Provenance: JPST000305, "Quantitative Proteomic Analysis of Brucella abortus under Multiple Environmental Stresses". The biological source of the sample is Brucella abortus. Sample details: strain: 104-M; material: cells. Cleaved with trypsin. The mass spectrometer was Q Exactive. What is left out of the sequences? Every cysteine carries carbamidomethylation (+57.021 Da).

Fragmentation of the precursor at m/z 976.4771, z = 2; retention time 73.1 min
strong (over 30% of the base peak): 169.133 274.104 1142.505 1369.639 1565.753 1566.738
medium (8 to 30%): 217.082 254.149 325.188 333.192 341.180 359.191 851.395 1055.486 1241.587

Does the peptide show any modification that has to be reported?
Modifications to report: none.

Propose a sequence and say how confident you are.
TDGLPVGAVSGFCNMLWK, almost certain

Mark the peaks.
217.082 (b2), 254.149 (internal PVG), 274.104 (b3), 325.188 (internal PVGA), 333.192 (y2), 851.395 (y6), 1055.486 (y8), 1142.505 (y9), 1241.587 (y10), 1369.639 (y12), 1565.753 (y14)